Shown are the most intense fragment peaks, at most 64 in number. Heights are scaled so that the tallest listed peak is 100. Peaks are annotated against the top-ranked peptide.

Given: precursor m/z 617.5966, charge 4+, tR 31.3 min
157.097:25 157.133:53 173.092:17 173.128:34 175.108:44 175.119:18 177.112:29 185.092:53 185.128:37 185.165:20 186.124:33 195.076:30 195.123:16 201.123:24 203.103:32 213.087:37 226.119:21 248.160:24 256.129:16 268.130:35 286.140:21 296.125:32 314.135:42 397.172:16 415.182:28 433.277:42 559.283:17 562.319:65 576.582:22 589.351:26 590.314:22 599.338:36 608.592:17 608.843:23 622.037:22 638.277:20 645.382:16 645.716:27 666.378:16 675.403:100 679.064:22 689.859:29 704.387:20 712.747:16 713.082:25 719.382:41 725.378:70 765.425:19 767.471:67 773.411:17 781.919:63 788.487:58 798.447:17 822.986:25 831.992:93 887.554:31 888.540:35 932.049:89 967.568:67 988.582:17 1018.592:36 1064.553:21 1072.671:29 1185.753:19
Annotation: {"248.160": "y2", "433.277": "y4", "562.319": "y5", "675.403": "y6", "788.487": "y7", "887.554": "y8", "1072.671": "y10", "1185.753": "y11", "767.471": "y14++", "831.992": "y15++", "888.540": "y16++", "932.049": "y17++", "967.568": "y18++", "645.382": "y18+++", "679.064": "y19+++", "712.747": "y20+++", "822.986": "y15-H2O++", "213.087": "b2-H2O", "314.135": "b3-H2O", "415.182": "b4-H2O", "203.103": "a2", "173.092": "internal-TA", "173.128": "internal-SI-CO", "186.124": "internal-GK", "201.123": "internal-SI", "645.716": "y18+++ isotope", "713.082": "y20+++ isotope"}
Match: [+42.0106]-STTTTASIEGYKLGKVIIEGKTK
Confidence: very strong
Modifications: acetylation on the N-terminus
Monoisotopic mass: 2466.3581 Da
Share of listed intensity explained: 52%
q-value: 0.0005
Source protein: Bifunctional phosphoribosylaminoimidazole carboxylase/phosphoribosylaminoimidazole succinocarboxamide synthetase (Paics, Q9I7S8)
Organism: Drosophila melanogaster
Stretches of unproven order: S1-T3, G10-K12, G14-K15, G20-K21, T22-K23

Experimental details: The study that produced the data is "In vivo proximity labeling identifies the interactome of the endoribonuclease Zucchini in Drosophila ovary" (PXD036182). The analysed material came from Drosophila melanogaster. Sample conditions: material: ovary; genotype: transgenic Zucchini-TurboID; treatment: bait: Zucchini-TurboID; extract: streptavidin-enriched biotinylated peptides. The digestion used trypsin. Note that the data were acquired on Orbitrap Eclipse with HCD fragmentation.